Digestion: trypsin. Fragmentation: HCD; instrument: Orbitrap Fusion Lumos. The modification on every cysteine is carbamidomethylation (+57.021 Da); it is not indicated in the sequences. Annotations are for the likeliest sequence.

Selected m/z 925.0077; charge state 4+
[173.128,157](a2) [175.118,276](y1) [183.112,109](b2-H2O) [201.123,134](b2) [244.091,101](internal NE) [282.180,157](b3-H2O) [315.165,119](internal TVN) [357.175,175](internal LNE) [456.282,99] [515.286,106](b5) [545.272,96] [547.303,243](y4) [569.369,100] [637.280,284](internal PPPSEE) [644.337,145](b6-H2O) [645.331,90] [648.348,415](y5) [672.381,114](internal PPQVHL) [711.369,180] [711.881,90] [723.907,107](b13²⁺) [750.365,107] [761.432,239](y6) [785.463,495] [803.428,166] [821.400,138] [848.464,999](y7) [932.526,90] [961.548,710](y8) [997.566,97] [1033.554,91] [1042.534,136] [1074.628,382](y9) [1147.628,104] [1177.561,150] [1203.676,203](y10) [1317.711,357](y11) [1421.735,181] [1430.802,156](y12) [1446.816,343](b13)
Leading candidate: VTVNTFPPQVHLLPPPSEELALNELLSLTCLVR
Assignment confidence: high
Mods: only the fixed ones | Formula: C168H274N42O49S | Calculated monoisotopic mass: 3695.9961 Da | Precursor error: +1.5 ppm | Intensity explained: 71% | Bonds covered: 13 of 32 | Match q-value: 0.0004 | Neutral mass: 3696.002 Da | Order taken from the database: V1-T2, V3-T5, F6-L13, P14-A21, C30-V32